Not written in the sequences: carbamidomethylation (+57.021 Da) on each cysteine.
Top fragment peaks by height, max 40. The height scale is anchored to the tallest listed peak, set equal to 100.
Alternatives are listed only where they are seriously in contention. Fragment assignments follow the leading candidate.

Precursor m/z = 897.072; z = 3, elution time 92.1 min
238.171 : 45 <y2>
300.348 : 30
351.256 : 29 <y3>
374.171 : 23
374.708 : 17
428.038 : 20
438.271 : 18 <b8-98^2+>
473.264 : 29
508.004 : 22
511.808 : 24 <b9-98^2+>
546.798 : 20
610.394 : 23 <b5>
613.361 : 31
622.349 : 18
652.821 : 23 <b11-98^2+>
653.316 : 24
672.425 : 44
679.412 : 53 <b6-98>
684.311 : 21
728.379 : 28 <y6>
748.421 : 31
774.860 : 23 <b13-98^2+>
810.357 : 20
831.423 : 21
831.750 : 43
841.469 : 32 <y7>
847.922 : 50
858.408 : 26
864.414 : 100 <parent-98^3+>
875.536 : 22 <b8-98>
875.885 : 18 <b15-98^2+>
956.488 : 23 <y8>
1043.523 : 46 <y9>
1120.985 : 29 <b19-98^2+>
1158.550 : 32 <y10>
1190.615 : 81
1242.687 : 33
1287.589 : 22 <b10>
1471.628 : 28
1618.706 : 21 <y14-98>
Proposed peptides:
* SDLR[Label:13C(6)]K[Label:2H(4)]S[Phospho]PVFS[Phospho]DEDSDLDFDISK[Label:2H(4)] 0.95
PTMs: a heavy SILAC label on R4, a SILAC label on K5, phosphorylation on S6, phosphorylation on S10 and a SILAC label on K22
Calculated monoisotopic mass: 2688.1792 Da
Share of listed intensity explained: 49%
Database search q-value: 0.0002
From protein: U3 small nucleolar ribonucleoprotein protein MPP10 (MPHOSPH10, O00566)
Position in protein: 158-179
Species: Homo sapiens
Stretches of unproven order: S1-K5, S6-S10, D11-E12, D17-D19, S21-K22

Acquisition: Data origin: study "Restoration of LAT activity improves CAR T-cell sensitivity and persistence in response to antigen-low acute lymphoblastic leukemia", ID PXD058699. The sample under study is from Homo sapiens. Sample conditions: strain: Jurkat (CD22BBz CAR clone) co-incubated with NALM6; material: cells; time: 15 min co-incubation; extract: phosphopeptides (TiO2 and Fe-NTA enrichment); fraction: high pH fraction 11. Protein digestion was performed with trypsin. Which instrument and fragmentation? Q Exactive HF-X and HCD.